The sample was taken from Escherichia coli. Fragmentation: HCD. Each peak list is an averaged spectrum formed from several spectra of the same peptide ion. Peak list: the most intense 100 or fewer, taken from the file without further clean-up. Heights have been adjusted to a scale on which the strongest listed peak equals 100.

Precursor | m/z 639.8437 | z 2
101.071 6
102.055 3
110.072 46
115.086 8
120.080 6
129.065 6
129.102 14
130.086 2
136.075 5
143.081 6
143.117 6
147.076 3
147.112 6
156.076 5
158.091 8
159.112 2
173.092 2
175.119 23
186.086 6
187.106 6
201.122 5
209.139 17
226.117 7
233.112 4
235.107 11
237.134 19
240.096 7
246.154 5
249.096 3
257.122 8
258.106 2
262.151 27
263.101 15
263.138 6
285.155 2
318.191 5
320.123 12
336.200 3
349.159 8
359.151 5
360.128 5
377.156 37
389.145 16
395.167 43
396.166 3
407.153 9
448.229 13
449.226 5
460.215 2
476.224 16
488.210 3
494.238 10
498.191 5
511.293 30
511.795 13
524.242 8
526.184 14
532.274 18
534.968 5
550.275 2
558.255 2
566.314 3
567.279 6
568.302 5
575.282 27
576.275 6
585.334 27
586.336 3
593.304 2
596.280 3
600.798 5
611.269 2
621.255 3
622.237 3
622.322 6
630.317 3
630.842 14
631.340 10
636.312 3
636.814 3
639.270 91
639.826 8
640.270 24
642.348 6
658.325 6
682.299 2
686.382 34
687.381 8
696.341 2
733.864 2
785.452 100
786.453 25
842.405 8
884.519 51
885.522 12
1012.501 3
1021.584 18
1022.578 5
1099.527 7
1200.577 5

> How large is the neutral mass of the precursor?
1277.673 Da, from (m/z − 1.00728) × 2.

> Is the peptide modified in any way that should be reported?
Modifications to report: none.

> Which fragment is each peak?
101.071 -> Q immonium, 102.055 -> a1, 110.072 -> H immonium, 158.091 -> y1-NH3, 175.119 -> y1, 201.122 -> int. VT, 209.139 -> int. HV-CO, 237.134 -> int. HV, 240.096 -> b2-H2O, 258.106 -> b2, 336.200 -> int. HVV, 377.156 -> b3-H2O, 395.167 -> b3, 396.166 -> b3 isotope, 476.224 -> b4-H2O, 494.238 -> b4, 511.293 -> y9(2+), 511.795 -> y9(2+) isotope, 566.314 -> y10-H2O(2+), 576.275 -> b5-NH3, 585.334 -> y5, 586.336 -> y5 isotope, 593.304 -> b5, 630.842 -> parent-H2O(2+), 631.340 -> parent-H2O(2+) isotope, 686.382 -> y6, 687.381 -> y6 isotope, 785.452 -> y7, 786.453 -> y7 isotope, 884.519 -> y8, 885.522 -> y8 isotope, 1021.584 -> y9, 1022.578 -> y9 isotope

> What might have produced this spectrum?
EQHVVTPALER, secure, 99%